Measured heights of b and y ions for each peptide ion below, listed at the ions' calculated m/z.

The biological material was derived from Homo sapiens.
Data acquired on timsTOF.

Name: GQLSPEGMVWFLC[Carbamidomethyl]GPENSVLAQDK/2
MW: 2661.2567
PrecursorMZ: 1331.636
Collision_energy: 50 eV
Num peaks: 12
386.203 461 b4
461.235 999 y4
574.320 538 y5
669.320 682 b7
760.420 682 y7
800.361 298 b8
899.429 730 b9
1085.508 259 b10
1157.580 528 y11
1232.577 826 b11
1317.610 432 y12
1345.661 643 b12

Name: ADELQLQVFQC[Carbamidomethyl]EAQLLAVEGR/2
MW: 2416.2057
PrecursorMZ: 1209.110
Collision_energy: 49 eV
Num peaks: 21
232.140 856 y2
361.183 910 y3
429.198 580 b4
460.251 990 y4
531.289 464 y5
557.257 321 b5
644.373 232 y6
670.341 535 b6
757.457 847 y7
798.399 999 b7
885.515 696 y8
897.468 580 b8
956.552 598 y9
1044.536 518 b9
1172.595 384 b10
1245.626 598 y11
1373.684 339 y12
1520.753 312 y13
1532.705 518 b13
1619.821 348 y14
1660.764 580 b14

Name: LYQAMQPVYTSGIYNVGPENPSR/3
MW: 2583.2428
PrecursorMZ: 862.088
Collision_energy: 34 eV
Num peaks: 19
350.175 999 y6^2
359.204 469 y3
378.685 851 y7^2
473.247 333 y4
476.250 438 b4
485.241 271 y9^2
566.773 968 y10^2
607.291 351 b5
699.342 370 y6
735.349 654 b6
745.865 382 y14^2
756.363 234 y7
855.432 462 y8
925.458 728 y17^2
969.475 265 y9
1055.007 419 y19^2
1094.534 358 b9
1132.538 302 y10
1452.719 358 b13

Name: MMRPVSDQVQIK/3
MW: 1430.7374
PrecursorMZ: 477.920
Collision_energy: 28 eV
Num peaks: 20
351.675 245 b6^2
388.255 860 y3
409.188 973 b7^2
409.224 245 y7^2
419.189 999 b3
487.324 602 y4
516.242 635 b4
585.336 483 y10^2
615.311 973 b5
615.382 417 y5
643.323 668 b11^2
650.856 800 y11^2
702.343 470 b6
730.409 688 y6
817.370 953 b7
817.441 324 y7
916.510 457 y8
945.428 278 b8
1013.563 179 y9
1044.496 159 b9

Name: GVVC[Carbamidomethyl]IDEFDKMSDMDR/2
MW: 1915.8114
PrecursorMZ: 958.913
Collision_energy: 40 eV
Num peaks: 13
256.166 410 b3
421.186 550 y3
529.280 483 b5
536.213 999 y4
644.307 168 b6
754.286 253 y6
920.418 213 b8
997.408 415 y8
1144.476 303 y9
1273.519 208 y10
1388.546 258 y11
1496.640 410 b13
1661.660 219 y13

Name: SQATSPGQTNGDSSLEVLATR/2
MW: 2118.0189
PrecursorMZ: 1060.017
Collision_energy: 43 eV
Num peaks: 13
460.288 911 y4
475.215 539 b5
559.356 509 y5
757.348 754 b8
801.483 803 y7
975.547 343 y9
1029.460 999 b11
1090.574 421 y10
1144.487 617 b12
1147.595 940 y11
1431.635 353 b15
1490.745 637 y14
1644.819 284 y16

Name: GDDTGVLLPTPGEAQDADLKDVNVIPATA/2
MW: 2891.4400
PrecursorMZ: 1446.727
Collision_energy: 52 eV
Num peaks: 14
359.193 536 y4
472.277 242 y5
545.220 561 b6
571.345 581 y6
658.304 464 b7
685.388 372 y7
771.388 999 b8
784.456 313 y8
969.489 522 b10
1140.662 640 y11
1252.606 490 b13
1255.689 242 y12
1323.643 255 b14
1326.726 300 y13

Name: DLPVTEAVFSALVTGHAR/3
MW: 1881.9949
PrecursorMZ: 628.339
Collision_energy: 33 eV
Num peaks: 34
229.118 57 b2
246.156 97 y2
271.146 176 y5^2
320.680 112 y6^2
326.171 160 b3
377.222 133 y7^2
383.215 42 y3
412.741 145 y8^2
425.239 69 b4
440.236 224 y4
456.257 112 y9^2
526.287 38 b5
529.791 193 y10^2
541.284 999 y5
579.325 78 y11^2
614.844 93 y12^2
640.353 763 y6
679.365 86 y13^2
726.367 99 b7
729.889 335 y14^2
753.437 726 y7
779.423 93 y15^2
819.430 91 b16^2
824.474 269 y8
825.435 46 b8
827.949 273 y16^2
884.491 59 y17^2
911.506 299 y9
1058.574 271 y10
1059.536 55 b10
1157.643 42 y11
1228.680 122 y12
1357.722 131 y13
1458.770 51 y14

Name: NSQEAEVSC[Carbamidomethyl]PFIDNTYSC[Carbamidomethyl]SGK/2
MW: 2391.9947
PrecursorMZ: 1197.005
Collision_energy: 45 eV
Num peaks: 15
451.197 777 y4
459.183 826 b4
530.221 715 b5
538.229 974 y5
659.263 765 b6
758.332 666 b7
802.340 876 y7
845.364 691 b8
916.383 542 y8
1005.394 493 b9
1031.410 308 y9
1362.599 740 b12
1388.615 542 y12
1548.646 814 y13
1635.678 999 y14

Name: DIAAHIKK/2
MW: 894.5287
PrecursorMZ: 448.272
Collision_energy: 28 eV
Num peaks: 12
229.118 359 b2
275.208 141 y2
300.155 213 b3
371.193 173 b4
388.292 196 y3
508.251 263 b5
525.351 184 y4
596.388 363 y5
621.336 307 b6
667.425 999 y6
749.430 111 b7
780.509 124 y7

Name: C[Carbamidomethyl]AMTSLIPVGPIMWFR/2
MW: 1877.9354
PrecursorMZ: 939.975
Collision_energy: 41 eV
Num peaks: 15
363.116 551 b3
464.163 551 b4
508.267 238 y3
551.195 290 b5
639.307 397 y4
664.279 897 b6
777.363 783 b7
849.444 517 y6
906.465 335 y7
973.485 676 b9
1102.587 999 y9
1215.671 318 y10
1328.755 170 y11
1415.787 284 y12
1516.834 284 y13

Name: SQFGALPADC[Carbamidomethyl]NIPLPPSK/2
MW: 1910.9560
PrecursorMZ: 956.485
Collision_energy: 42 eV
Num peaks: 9
216.098 683 b2
331.198 700 y3
420.188 256 b4
491.225 521 b5
604.309 999 b6
638.387 589 y6
1308.662 461 y12
1421.746 410 y13
1484.720 307 b14

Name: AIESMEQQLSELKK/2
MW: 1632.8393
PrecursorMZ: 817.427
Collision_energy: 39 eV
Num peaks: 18
275.208 603 y2
314.171 675 b3
388.292 999 y3
401.203 540 b4
517.334 621 y4
604.366 864 y5
661.286 279 b6
717.451 459 y6
789.345 558 b7
845.509 369 y7
973.568 576 y8
1030.487 585 b9
1102.610 549 y9
1233.651 477 y10
1246.562 216 b11
1320.683 603 y11
1359.646 288 b12
1449.725 486 y12

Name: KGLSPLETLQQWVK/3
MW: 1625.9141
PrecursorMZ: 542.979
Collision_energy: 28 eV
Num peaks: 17
386.240 459 b4
401.235 226 y6^2
432.261 999 y3
483.293 289 b5
560.319 829 y4
596.377 553 b6
688.378 540 y5
691.377 258 b12^2
725.419 496 b7
740.912 521 b13^2
801.462 597 y6
826.467 408 b8
902.509 396 y7
939.551 390 b9
1031.552 302 y8
1067.609 396 b10
1195.668 163 b11